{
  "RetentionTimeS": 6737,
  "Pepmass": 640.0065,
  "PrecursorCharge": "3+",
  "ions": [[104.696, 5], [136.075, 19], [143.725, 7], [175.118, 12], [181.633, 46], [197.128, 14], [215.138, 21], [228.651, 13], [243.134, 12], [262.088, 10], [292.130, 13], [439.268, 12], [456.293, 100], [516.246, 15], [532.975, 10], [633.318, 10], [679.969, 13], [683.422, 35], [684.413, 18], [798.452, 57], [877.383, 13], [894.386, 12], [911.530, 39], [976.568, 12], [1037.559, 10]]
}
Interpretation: ELYQVNM(+15.99)ILDNLPALR (secure)
Chemical formula: C85H140N22O26S; Calculated mass: 1917.0030 Da; Precursor mass error: -2.8 ppm; Explained intensity: 72%; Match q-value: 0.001; Measured neutral mass: 1916.998 Da; Order taken from the database: E1-L2, Y3-V5, N6-I8, N11-L12, P13-L15
Annotation:
imm(Y) 136.075
y1 175.118
a2 215.138
y4²⁺ 228.651
b2 243.134
internal-NM(+15.99) 262.088
internal-YQ 292.130
y4-NH3 439.268
y4 456.293
b4-H2O 516.246
b5 633.318
y6 683.422
y7 798.452
b7-NH3 877.383
y8 911.530

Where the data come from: The sample material stems from Arabidopsis thaliana. The sample: genotype: DCS3 overexpression (HA tag); treatment: immunoprecipitation bait DCS3 (HA tag). Proteins were digested with trypsin. Instrument: Orbitrap Fusion; fragmentation: HCD.